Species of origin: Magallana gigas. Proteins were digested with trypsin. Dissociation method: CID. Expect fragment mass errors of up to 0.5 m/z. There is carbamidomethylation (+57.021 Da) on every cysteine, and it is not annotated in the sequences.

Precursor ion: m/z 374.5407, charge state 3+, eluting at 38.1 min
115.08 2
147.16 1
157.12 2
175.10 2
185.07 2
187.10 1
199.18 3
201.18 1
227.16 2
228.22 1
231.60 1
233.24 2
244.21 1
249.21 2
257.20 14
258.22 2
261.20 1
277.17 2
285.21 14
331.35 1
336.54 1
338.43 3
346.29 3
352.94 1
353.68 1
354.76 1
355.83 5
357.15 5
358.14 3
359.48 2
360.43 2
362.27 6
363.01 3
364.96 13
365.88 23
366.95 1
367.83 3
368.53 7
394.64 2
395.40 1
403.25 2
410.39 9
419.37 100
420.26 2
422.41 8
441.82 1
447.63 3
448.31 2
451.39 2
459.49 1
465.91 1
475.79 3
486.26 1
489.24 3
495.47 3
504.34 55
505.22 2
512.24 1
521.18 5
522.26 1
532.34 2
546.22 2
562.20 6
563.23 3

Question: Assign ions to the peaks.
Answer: 175.10 [y1], 403.25 [y3], 419.37 [y7^2+], 475.79 [y8^2+], 504.34 [y9^2+], 285.21 [b4], 257.20 [a4]

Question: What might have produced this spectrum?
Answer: GGGIPHSIVER
ID confidence: 98%

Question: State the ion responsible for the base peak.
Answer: At m/z 419.37: y7^2+, corresponding to the last 7 residues (PHSIVER), charge 2+.